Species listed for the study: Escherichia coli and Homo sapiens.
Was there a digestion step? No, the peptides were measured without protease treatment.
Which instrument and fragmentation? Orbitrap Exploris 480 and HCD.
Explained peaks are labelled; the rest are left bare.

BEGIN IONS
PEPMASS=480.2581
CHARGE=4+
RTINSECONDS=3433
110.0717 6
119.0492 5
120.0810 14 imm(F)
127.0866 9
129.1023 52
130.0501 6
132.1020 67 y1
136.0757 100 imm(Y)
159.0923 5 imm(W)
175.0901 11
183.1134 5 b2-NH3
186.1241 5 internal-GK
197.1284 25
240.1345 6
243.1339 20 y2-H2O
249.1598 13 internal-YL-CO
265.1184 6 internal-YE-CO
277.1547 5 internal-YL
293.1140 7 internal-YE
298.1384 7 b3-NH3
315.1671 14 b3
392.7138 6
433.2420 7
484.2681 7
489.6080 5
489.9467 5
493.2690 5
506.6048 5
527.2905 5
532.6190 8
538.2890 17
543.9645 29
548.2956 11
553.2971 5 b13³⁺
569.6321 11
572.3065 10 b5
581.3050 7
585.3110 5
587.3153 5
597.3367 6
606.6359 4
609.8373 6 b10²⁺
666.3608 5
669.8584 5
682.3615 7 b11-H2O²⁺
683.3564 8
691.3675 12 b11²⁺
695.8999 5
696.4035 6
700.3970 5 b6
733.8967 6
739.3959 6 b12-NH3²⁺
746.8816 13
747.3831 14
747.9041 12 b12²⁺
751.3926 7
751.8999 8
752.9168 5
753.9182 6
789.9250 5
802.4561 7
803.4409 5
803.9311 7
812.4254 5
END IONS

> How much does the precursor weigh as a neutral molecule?
Take the m/z, subtract 1.00728, multiply what remains by 4, and you get 1917.003 Da.

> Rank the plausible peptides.
KADEKKFWGKYLYEI [almost certain]

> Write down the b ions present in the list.
b3, b5, b6, b10, b11, b12 and b13.

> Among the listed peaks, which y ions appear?
y1.

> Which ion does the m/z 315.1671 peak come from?
The peak at m/z 315.1671 comes from b3, that is, the first 3 residues (KAD), charge 1+.

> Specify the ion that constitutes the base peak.
At m/z 136.0757: imm(Y), corresponding to the immonium ion of tyrosine.